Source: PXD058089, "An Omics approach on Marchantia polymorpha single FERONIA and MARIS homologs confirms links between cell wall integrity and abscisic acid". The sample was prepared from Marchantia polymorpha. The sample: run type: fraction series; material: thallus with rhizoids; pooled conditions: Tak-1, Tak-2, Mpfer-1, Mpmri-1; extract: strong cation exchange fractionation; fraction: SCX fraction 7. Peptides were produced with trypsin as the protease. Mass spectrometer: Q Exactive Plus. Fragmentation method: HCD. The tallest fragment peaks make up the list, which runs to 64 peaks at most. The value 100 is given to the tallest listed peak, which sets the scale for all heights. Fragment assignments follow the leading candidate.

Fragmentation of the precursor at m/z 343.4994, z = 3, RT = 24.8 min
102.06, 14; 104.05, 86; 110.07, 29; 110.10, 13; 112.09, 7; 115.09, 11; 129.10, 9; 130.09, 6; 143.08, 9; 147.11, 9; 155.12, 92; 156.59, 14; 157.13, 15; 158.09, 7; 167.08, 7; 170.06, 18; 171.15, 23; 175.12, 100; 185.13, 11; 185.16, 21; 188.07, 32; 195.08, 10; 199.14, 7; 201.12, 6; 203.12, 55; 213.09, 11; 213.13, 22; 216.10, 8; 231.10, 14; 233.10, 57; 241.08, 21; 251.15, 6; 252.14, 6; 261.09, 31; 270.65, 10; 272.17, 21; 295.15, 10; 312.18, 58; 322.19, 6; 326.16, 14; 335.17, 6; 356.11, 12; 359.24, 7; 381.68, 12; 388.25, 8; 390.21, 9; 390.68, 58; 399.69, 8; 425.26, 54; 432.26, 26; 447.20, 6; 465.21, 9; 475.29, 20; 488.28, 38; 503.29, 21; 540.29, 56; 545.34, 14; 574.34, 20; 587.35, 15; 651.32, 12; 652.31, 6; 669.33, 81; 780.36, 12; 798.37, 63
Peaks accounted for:
102.06 → imm E
104.05 → imm M
110.07 → imm H
112.09 → imm R-NH3
156.59 → y2^2
158.09 → y1-NH3
175.12 → y1
203.12 → a2
213.13 → y3^2
233.10 → int(ME-CO)
251.15 → int(LH)
261.09 → int(ME)
270.65 → y4^2
295.15 → y2-NH3
312.18 → y2
326.16 → y5-H2O^2
335.17 → y5^2
390.68 → y6-H2O^2
399.69 → y6^2
425.26 → y3
465.21 → y7^2
540.29 → y4
651.32 → y5-H2O
669.33 → y5
780.36 → y6-H2O
798.37 → y6
Ranked matches:
1) VMEEDLHR (almost certain, 99%)
PTMs: none
Elemental formula: C42H69N13O15S
Intensity explained: 60%
Backbone bonds with an ion: 7 of 7
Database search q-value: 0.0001
Observed mass: 1027.476 Da
Stretches of unproven order: none